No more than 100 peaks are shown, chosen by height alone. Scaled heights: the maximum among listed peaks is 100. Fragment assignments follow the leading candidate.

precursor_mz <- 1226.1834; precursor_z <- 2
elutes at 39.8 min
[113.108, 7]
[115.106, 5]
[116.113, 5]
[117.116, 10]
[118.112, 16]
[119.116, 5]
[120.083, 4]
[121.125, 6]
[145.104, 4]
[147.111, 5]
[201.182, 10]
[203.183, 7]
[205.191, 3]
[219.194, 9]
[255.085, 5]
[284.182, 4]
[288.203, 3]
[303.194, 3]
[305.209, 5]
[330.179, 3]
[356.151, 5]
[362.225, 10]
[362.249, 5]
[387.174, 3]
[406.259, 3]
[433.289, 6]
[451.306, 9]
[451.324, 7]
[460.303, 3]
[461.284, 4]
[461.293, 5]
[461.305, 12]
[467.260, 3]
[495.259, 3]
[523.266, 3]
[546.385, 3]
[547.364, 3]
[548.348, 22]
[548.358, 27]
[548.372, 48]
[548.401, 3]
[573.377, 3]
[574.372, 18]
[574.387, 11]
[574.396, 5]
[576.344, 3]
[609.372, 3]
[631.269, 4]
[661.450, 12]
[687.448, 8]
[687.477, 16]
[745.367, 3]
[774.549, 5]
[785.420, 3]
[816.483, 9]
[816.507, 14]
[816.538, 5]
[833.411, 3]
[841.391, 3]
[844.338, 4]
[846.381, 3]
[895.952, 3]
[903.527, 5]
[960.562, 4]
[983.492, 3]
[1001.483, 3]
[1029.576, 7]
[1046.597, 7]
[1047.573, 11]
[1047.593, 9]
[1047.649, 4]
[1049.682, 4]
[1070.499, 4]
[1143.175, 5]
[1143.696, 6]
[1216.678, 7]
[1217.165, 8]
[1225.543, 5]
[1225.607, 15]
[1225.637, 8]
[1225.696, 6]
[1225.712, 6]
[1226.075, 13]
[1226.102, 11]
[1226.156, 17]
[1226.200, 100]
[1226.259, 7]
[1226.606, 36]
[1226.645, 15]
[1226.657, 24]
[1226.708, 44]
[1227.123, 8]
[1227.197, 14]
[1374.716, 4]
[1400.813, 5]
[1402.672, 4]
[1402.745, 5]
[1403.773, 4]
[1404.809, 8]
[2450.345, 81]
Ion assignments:
- 451.324: y1+ +K[iTRAQ8plex]
- 548.372: y2+ +P
- 661.450: y3+ +L
- 774.549: y4+ +L
- 1049.682: y6+ +FQ
- 1404.809: y9+ +PEE
- 461.305: b2+ +[iTRAQ8plex]-GV
- 574.387: b3+ +L
- 687.477: b4+ +L
- 816.507: b5+ +E
- 960.562: b7+ +SG
- 1047.593: b8+ +S
- 1402.745: b11+ +PEE
- 1029.576: b8-H2O+
- 546.385: a3+
- 1226.200: p++
- 113.108: tag reporter
- 115.106: tag reporter
- 116.113: tag reporter
- 117.116: tag reporter
- 118.112: tag reporter
- 119.116: tag reporter
Top candidate: [iTRAQ8plex]-GVLLESGSPEEFQLLPK[iTRAQ8plex] (99%)
Mods: an iTRAQ 8-plex tag on the N-terminus and an iTRAQ 8-plex tag on K17
Intensity explained: 32%
Measured neutral mass: 2450.352 Da

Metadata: Species sampled: Arachis hypogaea. Proteolysis: trypsin. Data acquired on TripleTOF 5600.